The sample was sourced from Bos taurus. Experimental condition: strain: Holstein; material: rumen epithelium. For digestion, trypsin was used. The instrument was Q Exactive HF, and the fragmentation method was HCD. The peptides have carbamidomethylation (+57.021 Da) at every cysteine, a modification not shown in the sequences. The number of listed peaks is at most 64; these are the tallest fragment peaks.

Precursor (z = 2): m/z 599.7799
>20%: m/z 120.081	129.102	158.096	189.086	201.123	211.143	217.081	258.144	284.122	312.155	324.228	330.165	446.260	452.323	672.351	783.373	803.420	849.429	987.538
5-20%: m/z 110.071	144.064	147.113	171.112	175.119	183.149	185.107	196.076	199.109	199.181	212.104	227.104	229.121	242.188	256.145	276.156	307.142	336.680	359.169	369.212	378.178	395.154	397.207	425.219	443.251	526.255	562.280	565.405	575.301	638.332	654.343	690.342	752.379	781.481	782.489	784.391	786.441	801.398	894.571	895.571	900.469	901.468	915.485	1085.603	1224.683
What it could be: {"DSFPNFLACK": "high"}
Mods: only the fixed ones | Elemental formula: C54H79N13O16S | Theoretical neutral mass: 1197.5488 Da | Precursor mass error: -3.0 ppm | Backbone bonds with an ion: 6 of 9 | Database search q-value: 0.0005 | Source protein: NADH dehydrogenase [ubiquinone] 1 beta subcomplex subunit 7 (NDUFB7, Q02368) | Residues: 72-81 | Protein's organism: Bos taurus | Order not shown by the fragments: D1-F3, F6-L7
Peak identities: 120.08 -> imm F, 129.10 -> y1-H2O, 147.11 -> y1, 307.14 -> y2, 378.18 -> y3, 425.22 -> y7++, 638.33 -> y5, 752.38 -> y6, 849.43 -> y7